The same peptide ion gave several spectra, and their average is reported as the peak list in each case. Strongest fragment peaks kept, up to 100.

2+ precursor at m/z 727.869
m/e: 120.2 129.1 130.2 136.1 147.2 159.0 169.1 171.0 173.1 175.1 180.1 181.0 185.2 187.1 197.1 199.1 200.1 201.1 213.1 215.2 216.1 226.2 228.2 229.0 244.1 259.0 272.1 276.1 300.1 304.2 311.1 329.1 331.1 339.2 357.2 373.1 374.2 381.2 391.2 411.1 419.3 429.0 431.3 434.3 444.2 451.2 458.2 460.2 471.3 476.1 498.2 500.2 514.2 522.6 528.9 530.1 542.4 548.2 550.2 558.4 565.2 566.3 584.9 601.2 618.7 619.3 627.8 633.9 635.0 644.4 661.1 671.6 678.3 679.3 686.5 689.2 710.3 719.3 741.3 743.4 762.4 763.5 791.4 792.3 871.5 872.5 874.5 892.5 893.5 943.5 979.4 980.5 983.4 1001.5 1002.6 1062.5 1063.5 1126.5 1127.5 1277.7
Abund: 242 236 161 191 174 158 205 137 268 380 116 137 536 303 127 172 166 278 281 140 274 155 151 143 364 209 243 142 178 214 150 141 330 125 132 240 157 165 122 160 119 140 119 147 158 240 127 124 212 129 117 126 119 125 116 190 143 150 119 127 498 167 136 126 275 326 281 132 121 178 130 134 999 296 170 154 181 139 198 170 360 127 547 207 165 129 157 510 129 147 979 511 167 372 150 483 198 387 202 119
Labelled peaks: F immonium (120.2) | a2 (173.1) | y1 (175.1) | b2 (201.1) | y2 (304.2) | b3-H2O (311.1) | b3 (329.1) | y3 (451.2) | b4-H2O (458.2) | b4 (476.1) | y4-NH3 (548.2) | y4 (565.2) | y4 M+1 (566.3) | y10^2 (627.8) | y5 (678.3) | y5 M+1 (679.3) | y6 (791.4) | y6 M+1 (792.3) | y7 (892.5) | y7 M+1 (893.5) | y8 (979.4) | y8 M+1 (980.5) | y9 (1126.5) | y9 M+1 (1127.5)
Candidates, best first: {"LSQM[Oxidation]STILNFER": "99%"}
Mods: oxidation on M4
Explained intensity: 37%
Bond coverage: 10 of 11
Order taken from the database: L1-S2

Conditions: organism=Zea mays. The fragments were produced by HCD. Fragments were measured at unit resolution, so match them within 0.5 m/z.